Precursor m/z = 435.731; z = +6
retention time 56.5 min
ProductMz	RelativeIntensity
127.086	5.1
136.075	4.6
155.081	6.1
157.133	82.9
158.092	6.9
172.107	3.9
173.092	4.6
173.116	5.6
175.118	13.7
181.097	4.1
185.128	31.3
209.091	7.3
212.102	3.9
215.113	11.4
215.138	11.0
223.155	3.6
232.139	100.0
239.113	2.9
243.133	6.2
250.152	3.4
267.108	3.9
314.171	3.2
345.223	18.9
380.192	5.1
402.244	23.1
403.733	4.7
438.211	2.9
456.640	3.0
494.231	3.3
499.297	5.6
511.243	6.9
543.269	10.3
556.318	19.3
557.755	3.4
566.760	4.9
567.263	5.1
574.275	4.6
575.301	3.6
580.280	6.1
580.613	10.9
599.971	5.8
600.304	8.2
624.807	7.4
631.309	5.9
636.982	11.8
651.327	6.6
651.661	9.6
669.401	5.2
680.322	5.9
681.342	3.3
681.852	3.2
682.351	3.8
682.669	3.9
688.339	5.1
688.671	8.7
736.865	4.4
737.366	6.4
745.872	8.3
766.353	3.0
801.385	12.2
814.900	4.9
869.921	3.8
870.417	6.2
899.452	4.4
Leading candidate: ALEPGTYHVHTQLNIEHIGPGLGR (prob. 90%)
Matched intensity: 63%
Backbone bonds with an ion: 10 of 23
Source protein: Ammonia monooxygenase subunit B (amoB, A0A060HVN7)
Location: 119-142
Organism: Nitrososphaera viennensis
Order taken from the database: A1-L2, P4-E16
Marked peaks: 175.12 -> y1+ | 232.14 -> y2+ | 345.22 -> y3+ | 173.12 -> y3++ | 402.24 -> y4+ | 499.30 -> y5+ | 250.15 -> y5++ | 556.32 -> y6+ | 669.40 -> y7+ | 403.73 -> y8++ | 185.13 -> b2+ | 314.17 -> b3+ | 158.09 -> y1-NH3+ | 215.11 -> y2-NH3+ | 157.13 -> a2+ | 127.09 -> internal-PG-CO | 155.08 -> internal-PG | 212.10 -> internal-GPG | 215.14 -> internal-LE-CO | 239.11 -> internal-HT | 243.13 -> internal-LE | 267.11 -> internal-EH | 380.19 -> internal-IEH | 494.23 -> internal-NIEH | 136.08 -> imm Y

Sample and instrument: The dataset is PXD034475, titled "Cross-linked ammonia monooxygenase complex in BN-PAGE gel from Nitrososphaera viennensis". The sample comes from Nitrososphaera viennensis EN76. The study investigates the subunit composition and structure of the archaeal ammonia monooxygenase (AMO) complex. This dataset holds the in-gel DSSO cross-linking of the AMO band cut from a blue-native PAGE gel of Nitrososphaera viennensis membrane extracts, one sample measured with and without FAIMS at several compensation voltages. Sample details: strain: EN76; material: membrane protein complex (ammonia monooxygenase band); treatment: DSSO cross-linking; medium: freshwater medium with ammonium chloride and pyruvate, continuous culture; extract: DDM membrane extract, BN-PAGE band 7. The sample was digested using trypsin. Instrument: Q Exactive HF; fragmentation: HCD.